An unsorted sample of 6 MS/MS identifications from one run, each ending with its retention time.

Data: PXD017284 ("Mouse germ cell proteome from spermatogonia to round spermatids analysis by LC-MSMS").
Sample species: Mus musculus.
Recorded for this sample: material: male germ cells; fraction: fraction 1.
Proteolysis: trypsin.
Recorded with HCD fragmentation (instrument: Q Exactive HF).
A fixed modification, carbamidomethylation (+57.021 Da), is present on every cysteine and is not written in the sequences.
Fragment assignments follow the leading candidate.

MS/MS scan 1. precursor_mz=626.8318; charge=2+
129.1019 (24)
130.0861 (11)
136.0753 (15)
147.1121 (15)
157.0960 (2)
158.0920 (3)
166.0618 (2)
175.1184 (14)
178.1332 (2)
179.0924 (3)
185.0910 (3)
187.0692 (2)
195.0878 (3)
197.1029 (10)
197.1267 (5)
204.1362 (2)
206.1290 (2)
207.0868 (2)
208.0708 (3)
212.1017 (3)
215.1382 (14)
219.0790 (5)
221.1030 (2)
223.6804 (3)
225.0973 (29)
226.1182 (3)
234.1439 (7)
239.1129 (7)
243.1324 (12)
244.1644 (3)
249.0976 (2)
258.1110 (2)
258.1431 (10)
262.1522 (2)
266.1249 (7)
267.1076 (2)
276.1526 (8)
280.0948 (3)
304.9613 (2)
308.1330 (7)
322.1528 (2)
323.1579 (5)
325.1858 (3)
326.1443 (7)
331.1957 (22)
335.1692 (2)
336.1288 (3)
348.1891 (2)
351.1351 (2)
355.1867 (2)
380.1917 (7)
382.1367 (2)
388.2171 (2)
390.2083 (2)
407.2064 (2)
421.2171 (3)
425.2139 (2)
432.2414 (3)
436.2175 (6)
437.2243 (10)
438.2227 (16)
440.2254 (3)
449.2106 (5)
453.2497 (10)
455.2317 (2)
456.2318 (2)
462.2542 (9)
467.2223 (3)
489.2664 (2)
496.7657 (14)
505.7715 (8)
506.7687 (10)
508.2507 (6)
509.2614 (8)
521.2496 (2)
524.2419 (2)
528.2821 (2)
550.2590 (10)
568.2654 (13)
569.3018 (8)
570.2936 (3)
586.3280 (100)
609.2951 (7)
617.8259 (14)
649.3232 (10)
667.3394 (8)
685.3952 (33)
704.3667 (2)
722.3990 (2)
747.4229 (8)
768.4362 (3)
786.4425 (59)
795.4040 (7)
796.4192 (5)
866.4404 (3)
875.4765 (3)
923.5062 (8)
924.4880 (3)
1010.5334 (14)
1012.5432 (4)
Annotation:
158.0920 → y1-NH3
175.1184 → y1
197.1029 → int. SH-CO
197.1267 → int. VP
207.0868 → int. SH-H2O
215.1382 → a2
221.1030 → int. HT-H2O
225.0973 → int. SH
239.1129 → int. HT
243.1324 → b2
262.1522 → y2
308.1330 → int. SHT-H2O
325.1858 → int. PVQ
326.1443 → int. SHT
390.2083 → y3
425.2139 → int. SHTV
449.2106 → b4-H2O
453.2497 → y8-H2O++
462.2542 → y8++
467.2223 → b4
496.7657 → y9-H2O++
505.7715 → y9++
550.2590 → b5-H2O
568.2654 → b5
569.3018 → y5-NH3
570.2936 → y10++
586.3280 → y5
617.8259 → precursor-H2O++
649.3232 → b6-H2O
667.3394 → b6
685.3952 → y6
768.4362 → y7-H2O
786.4425 → y7
923.5062 → y8
1010.5334 → y9
Best match: LESHTVPVQSR
Match confidence: firm
Could also be: none found
Eluted at 17.5 min

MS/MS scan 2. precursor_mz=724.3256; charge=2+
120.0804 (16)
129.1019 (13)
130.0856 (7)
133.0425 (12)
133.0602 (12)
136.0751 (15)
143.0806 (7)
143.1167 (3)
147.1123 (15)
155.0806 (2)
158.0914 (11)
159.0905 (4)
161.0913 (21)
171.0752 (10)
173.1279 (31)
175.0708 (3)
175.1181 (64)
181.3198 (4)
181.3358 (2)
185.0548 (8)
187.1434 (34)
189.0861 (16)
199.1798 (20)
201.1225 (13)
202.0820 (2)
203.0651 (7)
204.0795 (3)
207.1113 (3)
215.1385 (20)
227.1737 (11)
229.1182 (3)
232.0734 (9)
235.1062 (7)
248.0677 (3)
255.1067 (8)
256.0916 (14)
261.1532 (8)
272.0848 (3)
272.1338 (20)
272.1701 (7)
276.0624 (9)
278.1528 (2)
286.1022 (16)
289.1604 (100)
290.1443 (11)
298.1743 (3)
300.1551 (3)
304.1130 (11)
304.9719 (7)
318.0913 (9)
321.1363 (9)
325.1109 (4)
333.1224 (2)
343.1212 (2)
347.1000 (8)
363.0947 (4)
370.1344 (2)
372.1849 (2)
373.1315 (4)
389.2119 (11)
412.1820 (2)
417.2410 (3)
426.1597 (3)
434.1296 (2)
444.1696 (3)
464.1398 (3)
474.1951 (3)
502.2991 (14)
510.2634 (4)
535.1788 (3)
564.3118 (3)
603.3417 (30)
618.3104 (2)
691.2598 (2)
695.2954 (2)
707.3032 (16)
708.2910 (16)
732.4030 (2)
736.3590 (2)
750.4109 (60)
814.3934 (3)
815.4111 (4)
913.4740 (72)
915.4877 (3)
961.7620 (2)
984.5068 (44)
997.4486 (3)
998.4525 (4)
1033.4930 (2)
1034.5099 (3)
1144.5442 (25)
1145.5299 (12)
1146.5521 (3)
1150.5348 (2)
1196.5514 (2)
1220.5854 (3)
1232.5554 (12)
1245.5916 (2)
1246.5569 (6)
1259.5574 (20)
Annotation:
120.0804 → Imm-F
133.0425 → Imm-C(cam)
136.0751 → Imm-Y
158.0914 → y1-NH3
161.0913 → a2
171.0752 → b2-H2O
175.0708 → int. SD-CO
175.1181 → y1
185.0548 → int. SD-H2O
187.1434 → int. TL-CO
189.0861 → b2
203.0651 → int. SD
204.0795 → int. CA-CO
207.1113 → int. AY-CO
215.1385 → int. TL
232.0734 → int. CA
235.1062 → int. AY
248.0677 → int. DC-CO
272.1338 → y2-H2O
276.0624 → int. DC
286.1022 → b3-H2O
290.1443 → y2
304.1130 → b3
347.1000 → int. DCA
363.0947 → int. SDC
372.1849 → y3-NH3
389.2119 → y3
412.1820 → int. YFT
434.1296 → int. SDCA
464.1398 → b4
502.2991 → y4
535.1788 → b5
603.3417 → y5
732.4030 → y6-H2O
750.4109 → y6
913.4740 → y7
984.5068 → y8
1144.5442 → y9
1259.5574 → y10
Best match: TSDCAYFTLVDR
Match confidence: firm
Could also be: none found
Eluted at 62.0 min

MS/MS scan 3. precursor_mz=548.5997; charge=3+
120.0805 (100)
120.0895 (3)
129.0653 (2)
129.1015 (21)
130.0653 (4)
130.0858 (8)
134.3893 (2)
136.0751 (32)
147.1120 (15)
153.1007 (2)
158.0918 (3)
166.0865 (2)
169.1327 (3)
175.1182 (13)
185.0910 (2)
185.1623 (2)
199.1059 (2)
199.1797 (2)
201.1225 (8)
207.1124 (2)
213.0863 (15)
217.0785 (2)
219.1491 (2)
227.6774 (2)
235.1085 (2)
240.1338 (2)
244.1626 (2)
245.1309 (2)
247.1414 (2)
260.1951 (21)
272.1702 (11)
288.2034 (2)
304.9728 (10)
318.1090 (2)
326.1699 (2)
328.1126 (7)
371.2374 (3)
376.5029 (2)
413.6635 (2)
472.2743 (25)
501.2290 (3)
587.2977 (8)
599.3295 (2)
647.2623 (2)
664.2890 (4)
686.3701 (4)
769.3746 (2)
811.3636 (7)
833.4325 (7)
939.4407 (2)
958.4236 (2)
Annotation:
120.0805 → Imm-F
129.1015 → y1-H2O
130.0858 → y1-NH3
136.0751 → Imm-Y
147.1120 → y1
185.0910 → int. DP-CO
213.0863 → int. DP
219.1491 → int. FV-CO
240.1338 → b2-H2O
247.1414 → int. FV
260.1951 → y2
326.1699 → int. PDL
328.1126 → int. DPD
472.2743 → y4
501.2290 → b4
587.2977 → y5
647.2623 → b5-NH3
664.2890 → b5
686.3701 → y6
811.3636 → b6
833.4325 → y7
958.4236 → b7
Best match: KENEYFFVDPDLK
Match confidence: firm
Could also be: none found
Eluted at 65.1 min

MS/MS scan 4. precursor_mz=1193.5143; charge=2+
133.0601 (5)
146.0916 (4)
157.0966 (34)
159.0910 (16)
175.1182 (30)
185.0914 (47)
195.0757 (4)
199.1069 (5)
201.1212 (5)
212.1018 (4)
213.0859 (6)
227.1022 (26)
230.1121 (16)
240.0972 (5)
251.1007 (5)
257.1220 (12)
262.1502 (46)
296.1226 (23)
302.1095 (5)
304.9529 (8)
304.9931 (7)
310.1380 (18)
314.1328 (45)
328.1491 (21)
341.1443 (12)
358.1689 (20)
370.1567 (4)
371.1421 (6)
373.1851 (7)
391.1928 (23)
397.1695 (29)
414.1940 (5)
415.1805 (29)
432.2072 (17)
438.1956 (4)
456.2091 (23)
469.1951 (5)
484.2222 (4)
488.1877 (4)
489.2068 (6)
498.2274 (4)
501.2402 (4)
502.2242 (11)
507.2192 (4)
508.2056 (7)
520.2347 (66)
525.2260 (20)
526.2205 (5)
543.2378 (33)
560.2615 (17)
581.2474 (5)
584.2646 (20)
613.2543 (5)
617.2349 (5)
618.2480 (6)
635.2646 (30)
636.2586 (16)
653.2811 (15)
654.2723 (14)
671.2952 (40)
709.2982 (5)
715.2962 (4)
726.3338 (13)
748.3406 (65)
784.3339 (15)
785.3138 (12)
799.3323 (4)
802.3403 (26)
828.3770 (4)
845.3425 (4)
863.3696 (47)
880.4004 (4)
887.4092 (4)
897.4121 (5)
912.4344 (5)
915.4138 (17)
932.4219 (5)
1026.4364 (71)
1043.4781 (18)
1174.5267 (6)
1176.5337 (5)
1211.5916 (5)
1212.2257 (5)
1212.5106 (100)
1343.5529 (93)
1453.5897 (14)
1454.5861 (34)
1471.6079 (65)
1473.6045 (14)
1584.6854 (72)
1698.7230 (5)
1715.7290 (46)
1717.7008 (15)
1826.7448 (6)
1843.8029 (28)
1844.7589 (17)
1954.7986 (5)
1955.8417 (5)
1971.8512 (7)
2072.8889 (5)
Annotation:
157.0966 → a2
159.0910 → Imm-W
175.1182 → y1
185.0914 → b2
199.1069 → int. PE-CO
212.1018 → int. TQ-H2O
227.1022 → int. PE
230.1121 → int. TQ
257.1220 → int. QQ
262.1502 → y2
296.1226 → b3-H2O
310.1380 → int. PET-H2O
314.1328 → b3
328.1491 → int. PET
358.1689 → int. TQQ
373.1851 → y3-H2O
391.1928 → y3
397.1695 → b4-H2O
415.1805 → b4
456.2091 → int. PETQ
489.2068 → int. TQQM
502.2242 → y4-H2O
520.2347 → y4
525.2260 → b5-H2O
543.2378 → b5
584.2646 → int. PETQQ
635.2646 → y5
653.2811 → b6-H2O
654.2723 → b6-NH3
671.2952 → b6
748.3406 → y6
784.3339 → b7-H2O
785.3138 → b7-NH3
802.3403 → b7
863.3696 → y7
897.4121 → b8-H2O
915.4138 → b8
1026.4364 → y8
1043.4781 → b9
1174.5267 → b10
1212.5106 → y9
1343.5529 → y10
1453.5897 → y11-H2O
1454.5861 → y11-NH3
1471.6079 → y11
1584.6854 → y12
1698.7230 → y13-NH3
1715.7290 → y13
1826.7448 → y14-NH3
1843.8029 → y14
1971.8512 → y15
2072.8889 → y16
Best match: SPETQQMLQMWYDLDEESR
Match confidence: firm
Could also be: none found
Eluted at 82.8 min

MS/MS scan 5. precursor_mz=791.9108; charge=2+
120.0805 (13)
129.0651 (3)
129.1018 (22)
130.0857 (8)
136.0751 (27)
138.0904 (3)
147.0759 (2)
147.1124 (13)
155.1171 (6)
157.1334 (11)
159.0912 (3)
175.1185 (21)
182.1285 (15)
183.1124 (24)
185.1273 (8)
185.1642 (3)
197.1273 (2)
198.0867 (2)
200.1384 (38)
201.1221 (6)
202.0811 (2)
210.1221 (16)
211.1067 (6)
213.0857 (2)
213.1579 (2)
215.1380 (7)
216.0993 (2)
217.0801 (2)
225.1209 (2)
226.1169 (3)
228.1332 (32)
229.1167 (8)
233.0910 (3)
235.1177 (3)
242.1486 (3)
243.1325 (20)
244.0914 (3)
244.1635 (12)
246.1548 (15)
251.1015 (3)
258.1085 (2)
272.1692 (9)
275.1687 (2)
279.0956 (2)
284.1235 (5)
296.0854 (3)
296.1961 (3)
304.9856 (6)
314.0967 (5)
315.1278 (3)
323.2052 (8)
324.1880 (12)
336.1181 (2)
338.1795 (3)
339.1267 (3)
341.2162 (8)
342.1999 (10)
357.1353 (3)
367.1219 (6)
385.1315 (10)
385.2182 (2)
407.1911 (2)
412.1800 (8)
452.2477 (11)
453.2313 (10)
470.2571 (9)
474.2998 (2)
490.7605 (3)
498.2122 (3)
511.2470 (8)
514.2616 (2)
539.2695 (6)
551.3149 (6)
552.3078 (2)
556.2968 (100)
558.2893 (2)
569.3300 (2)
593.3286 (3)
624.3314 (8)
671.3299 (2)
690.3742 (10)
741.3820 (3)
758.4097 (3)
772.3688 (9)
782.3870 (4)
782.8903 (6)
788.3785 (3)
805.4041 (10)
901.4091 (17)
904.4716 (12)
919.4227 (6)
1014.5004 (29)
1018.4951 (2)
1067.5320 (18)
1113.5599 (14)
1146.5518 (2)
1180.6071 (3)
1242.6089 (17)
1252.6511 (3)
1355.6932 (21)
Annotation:
120.0805 → Imm-F
175.1185 → y1
185.1642 → int. VI-CO
200.1384 → a2
201.1221 → int. EV-CO
210.1221 → b2-H2O
211.1067 → b2-NH3
213.0857 → int. DP
213.1579 → int. VI
215.1380 → int. IE-CO
217.0801 → int. TD
225.1209 → int. IE-H2O
228.1332 → b2
229.1167 → int. EV
235.1177 → int. PH
243.1325 → int. IE
323.2052 → b3-H2O
324.1880 → b3-NH3
341.2162 → b3
342.1999 → int. VIE
452.2477 → b4-H2O
453.2313 → b4-NH3
470.2571 → b4
539.2695 → y4-NH3
551.3149 → b5-H2O
552.3078 → b5-NH3
556.2968 → y4
569.3300 → b5
671.3299 → y5
772.3688 → y6
901.4091 → y7
1014.5004 → y8
1113.5599 → y9
1242.6089 → y10
1355.6932 → y11
Best match: QVIEVLETDPHFR
Match confidence: firm
Could also be: none found
Eluted at 58.8 min

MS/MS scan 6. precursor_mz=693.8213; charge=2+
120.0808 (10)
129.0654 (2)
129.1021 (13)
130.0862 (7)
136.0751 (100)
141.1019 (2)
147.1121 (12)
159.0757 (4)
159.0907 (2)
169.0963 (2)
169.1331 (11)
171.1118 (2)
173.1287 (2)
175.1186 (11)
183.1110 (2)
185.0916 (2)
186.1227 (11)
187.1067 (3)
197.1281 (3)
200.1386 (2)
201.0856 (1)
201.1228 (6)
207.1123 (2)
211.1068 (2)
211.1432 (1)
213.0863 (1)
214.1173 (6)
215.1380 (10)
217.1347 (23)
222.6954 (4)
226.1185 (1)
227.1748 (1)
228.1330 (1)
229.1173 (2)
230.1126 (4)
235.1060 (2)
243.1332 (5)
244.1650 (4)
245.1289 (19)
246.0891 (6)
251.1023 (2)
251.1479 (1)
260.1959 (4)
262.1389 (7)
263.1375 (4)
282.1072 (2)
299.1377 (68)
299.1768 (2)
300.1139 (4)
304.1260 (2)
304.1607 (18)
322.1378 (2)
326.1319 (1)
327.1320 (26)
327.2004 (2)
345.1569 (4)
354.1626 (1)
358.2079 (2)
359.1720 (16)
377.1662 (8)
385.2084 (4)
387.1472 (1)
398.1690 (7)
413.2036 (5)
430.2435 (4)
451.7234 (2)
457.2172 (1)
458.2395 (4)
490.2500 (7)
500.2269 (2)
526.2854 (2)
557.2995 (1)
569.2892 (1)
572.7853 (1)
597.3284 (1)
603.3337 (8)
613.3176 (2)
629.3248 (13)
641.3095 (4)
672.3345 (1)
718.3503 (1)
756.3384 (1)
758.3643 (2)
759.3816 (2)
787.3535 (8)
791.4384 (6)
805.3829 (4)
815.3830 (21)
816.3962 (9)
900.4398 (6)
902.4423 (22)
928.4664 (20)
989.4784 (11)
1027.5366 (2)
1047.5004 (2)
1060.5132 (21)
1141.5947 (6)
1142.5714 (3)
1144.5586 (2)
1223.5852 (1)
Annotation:
129.1021 → y1-H2O
130.0862 → y1-NH3
136.0751 → Imm-Y
147.1121 → y1
159.0757 → int. AS
185.0916 → int. SP
201.1228 → int. DL-CO
207.1123 → int. YA-CO
227.1748 → int. LL
229.1173 → int. DL
235.1060 → int. YA
262.1389 → y2
299.1377 → a2
304.1260 → int. YAS-H2O
322.1378 → int. YAS
327.1320 → b2
377.1662 → y3
387.1472 → int. SPSD
398.1690 → b3
413.2036 → int. PSDL
451.7234 → y8++
490.2500 → y4
526.2854 → int. PSDLL
603.3337 → y5
641.3095 → int. PSDLLD
718.3503 → y6
805.3829 → y7
902.4423 → y8
989.4784 → y9
1060.5132 → y10
1223.5852 → y11
Best match: YYASPSDLLDDK
Match confidence: firm
Could also be: none found
Eluted at 57.9 min